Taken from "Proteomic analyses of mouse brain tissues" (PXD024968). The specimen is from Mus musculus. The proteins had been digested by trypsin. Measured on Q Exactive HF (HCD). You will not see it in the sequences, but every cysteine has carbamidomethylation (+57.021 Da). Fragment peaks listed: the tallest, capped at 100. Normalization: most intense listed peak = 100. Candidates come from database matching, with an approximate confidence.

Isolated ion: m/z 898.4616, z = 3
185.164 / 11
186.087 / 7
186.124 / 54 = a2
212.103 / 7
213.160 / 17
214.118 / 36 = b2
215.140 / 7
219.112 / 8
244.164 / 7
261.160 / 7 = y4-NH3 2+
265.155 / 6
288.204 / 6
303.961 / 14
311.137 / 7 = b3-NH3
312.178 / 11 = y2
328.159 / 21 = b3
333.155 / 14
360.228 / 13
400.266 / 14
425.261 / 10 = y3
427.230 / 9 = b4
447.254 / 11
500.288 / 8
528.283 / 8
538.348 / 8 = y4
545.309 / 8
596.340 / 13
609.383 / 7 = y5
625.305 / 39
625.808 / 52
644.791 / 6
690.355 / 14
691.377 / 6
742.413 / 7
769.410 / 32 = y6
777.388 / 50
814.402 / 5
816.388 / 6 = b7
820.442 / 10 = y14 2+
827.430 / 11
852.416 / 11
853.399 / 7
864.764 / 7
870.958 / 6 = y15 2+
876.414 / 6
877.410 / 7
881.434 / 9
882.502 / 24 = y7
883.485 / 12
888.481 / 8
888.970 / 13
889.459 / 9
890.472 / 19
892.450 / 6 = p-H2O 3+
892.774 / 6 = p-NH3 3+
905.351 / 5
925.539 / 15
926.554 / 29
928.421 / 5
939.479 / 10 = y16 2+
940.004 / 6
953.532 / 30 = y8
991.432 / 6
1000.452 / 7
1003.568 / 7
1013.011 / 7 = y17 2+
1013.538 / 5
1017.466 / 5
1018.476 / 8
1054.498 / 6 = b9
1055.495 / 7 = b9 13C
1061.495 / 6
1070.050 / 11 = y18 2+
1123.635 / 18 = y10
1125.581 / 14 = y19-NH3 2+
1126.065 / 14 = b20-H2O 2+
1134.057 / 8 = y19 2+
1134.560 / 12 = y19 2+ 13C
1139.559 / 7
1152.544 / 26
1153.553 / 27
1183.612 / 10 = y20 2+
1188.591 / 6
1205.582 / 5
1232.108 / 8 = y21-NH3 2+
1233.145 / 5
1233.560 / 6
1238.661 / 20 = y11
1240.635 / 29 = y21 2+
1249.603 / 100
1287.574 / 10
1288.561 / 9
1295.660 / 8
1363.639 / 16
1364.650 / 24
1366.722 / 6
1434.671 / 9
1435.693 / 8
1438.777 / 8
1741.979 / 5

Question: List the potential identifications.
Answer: {"NVNVQNFHTSWKDGLALCALIHR": "very high"}

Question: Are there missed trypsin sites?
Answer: Missed cleavage count: 1; located after K12.

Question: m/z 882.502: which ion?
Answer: m/z 882.502: y7, the last 7 residues (LCALIHR), charge 1+.